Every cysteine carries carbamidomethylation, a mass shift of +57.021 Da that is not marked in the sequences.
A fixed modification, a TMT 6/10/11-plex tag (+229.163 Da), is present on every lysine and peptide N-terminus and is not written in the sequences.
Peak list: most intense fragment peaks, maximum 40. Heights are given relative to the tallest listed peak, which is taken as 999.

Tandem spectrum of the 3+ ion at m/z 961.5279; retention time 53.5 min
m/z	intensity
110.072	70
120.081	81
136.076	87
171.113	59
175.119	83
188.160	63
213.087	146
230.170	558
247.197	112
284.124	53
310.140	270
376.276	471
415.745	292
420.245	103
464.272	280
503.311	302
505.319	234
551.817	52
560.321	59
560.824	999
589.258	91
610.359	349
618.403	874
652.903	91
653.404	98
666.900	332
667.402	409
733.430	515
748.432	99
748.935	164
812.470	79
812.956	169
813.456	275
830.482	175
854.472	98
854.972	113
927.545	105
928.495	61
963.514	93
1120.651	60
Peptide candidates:
#1 W(+3.99)LKDDVLYETETPPDLEK	0.90
Chemical formula: C123[13C]12H211N24[15N]3O41
Calculated monoisotopic mass: 2881.5569 Da
Precursor error: +1.7 ppm
Protein match: Myomesin 2 (Myom2, Q14BI5)
Protein positions: 1163-1180
Observed mass: 2881.562 Da
Order not shown by the fragments: L2-D4, T10-T12
Assignments:
| m/z | ion |
|---|---|
| 136.076 | Y immonium |
| 213.087 | PD internal |
| 230.170 | cleaved tag |
| 310.140 | PPD internal |
| 376.276 | y_1 |
| 415.745 | y_5^2 |
| 420.245 | b_1 |
| 464.272 | y_6^2 |
| 503.311 | b_4^2 |
| 505.319 | y_2 |
| 551.817 | b_5-H2O^2 |
| 560.824 | b_5^2 |
| 610.359 | b_6^2 |
| 618.403 | y_3 |
| 666.900 | b_7^2 |
| 667.402 | b_7^2+i |
| 733.430 | y_4 |
| 748.432 | b_8^2 |
| 748.935 | b_8^2+i |
| 812.470 | y_5-H2O |
| 812.956 | b_9^2 |
| 813.456 | y_5-NH3 |
| 830.482 | y_5 |
| 854.472 | b_10-H2O^2 |
| 854.972 | b_10-NH3^2 |
| 1120.651 | b_5 |

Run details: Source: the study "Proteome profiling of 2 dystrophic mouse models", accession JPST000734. The material is from Mus musculus. Experimental condition: strain: C57BL/6 background; material: tibialis anterior muscle; health: mixed: healthy and Duchenne muscular dystrophy models; multiplexed genotypes: wild type, mdx, mdx52 (3 mice each); fraction: IEF fraction 17. Proteolysis: trypsin. Fragment spectra were generated by HCD and measured on Q Exactive.